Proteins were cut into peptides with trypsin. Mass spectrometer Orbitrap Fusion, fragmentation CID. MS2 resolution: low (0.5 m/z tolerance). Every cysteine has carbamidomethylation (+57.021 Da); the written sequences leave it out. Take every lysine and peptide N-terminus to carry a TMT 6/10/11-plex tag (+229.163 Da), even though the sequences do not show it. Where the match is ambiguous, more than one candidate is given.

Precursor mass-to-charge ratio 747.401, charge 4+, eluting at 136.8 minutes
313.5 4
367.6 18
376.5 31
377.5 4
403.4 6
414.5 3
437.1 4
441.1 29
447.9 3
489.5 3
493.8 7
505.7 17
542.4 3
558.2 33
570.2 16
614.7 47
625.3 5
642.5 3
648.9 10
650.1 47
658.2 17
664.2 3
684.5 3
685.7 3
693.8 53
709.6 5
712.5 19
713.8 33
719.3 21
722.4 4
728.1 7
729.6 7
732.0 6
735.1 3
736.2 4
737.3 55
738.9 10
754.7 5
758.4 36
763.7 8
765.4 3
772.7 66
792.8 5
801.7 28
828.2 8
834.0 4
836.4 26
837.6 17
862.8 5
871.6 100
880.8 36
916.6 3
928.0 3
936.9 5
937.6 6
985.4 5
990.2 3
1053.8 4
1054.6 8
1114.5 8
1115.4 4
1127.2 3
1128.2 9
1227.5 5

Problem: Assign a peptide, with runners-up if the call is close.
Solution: LAQGICLELSEASSCEEFKK
How sure: secure, 99%

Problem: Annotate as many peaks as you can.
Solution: y_2^2 (367.6); y_1 (376.5); y_1 13C (377.5); b_2 (414.5); y_3^2 (441.1); y_4^2 (505.7); b_3 (542.4); y_5^2 (570.2); b_9^2 (614.7); b_10-H2O^2 (648.9); y_6^2 (650.1); b_10^2 (658.2); y_7^2 (693.8); b_5 (712.5); b_11-H2O^2 (713.8); y_8^2 (737.3); b_12^2 (758.4); y_9^2 (772.7); b_13^2 (801.7); y_10-H2O^2 (828.2); b_14-H2O^2 (836.4); y_3-H2O (862.8); y_3 or y_11^2 (880.8)